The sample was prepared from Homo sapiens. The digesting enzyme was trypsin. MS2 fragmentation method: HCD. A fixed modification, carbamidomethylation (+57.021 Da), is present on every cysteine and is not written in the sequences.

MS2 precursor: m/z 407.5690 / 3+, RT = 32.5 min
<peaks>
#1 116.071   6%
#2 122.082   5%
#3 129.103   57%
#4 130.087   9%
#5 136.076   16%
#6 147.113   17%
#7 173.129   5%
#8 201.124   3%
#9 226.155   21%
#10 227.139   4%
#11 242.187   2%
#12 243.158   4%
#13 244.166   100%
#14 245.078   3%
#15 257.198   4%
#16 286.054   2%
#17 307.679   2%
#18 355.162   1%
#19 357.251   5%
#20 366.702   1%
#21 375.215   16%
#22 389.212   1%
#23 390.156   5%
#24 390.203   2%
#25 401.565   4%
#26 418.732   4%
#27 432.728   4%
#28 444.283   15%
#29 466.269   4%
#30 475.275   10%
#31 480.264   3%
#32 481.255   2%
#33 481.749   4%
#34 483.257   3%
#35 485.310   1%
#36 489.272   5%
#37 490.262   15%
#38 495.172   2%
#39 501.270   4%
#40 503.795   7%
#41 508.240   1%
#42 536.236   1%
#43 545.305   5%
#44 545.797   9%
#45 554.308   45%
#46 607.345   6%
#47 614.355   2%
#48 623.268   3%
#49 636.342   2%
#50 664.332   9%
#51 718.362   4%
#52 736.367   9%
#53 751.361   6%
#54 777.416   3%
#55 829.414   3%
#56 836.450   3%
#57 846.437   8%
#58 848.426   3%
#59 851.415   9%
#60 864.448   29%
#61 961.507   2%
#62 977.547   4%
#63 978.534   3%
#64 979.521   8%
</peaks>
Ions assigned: {"y1": 147.113, "y2": 244.166, "y3": 357.251, "y4": 444.283, "y5": 607.345, "y7": 851.415, "y8": 979.521, "y8++": 490.262, "y9++": 554.308, "b2": 242.187, "b4": 485.310, "b4++": 243.158, "b5": 614.355, "b5++": 307.679, "b6": 777.416, "b6++": 389.212, "b7": 864.448, "b7++": 432.728, "b8++": 489.272, "y1-H2O": 129.103, "y1-NH3": 130.087, "y2-H2O": 226.155, "y2-NH3": 227.139, "y8-H2O": 961.507, "y8-H2O++": 481.255, "y8-NH3++": 481.749, "y9-H2O++": 545.305, "y9-NH3++": 545.797, "b7-H2O": 846.437, "b8-H2O++": 480.264, "a7": 836.450, "parent-H2O+++": 401.565, "int(SI-CO)": 173.129, "int(SI)": 201.124, "int(N(deam)E)": 245.078, "int(KK)": 257.198, "int(N(deam)EYS)": 495.172, "int(KKN(deam)E)": 501.270, "int(KN(deam)EY)": 536.236, "Y immonium": 136.076}
Top candidate: IKKN(deam)EYSIPK
Confidence in the match: 0.99
Close rivals: n/a
Modified residues: deamidation on N4 | Monoisotopic mass: 1219.6812 Da | Error: +3.2 ppm | Bonds covered: 9 of 9 | From protein: Serine/threonine-protein kinase PLK1 (PLK1, P53350) | Location: 263-272 | Neutral mass: 1219.685 Da | Order not shown by the fragments: none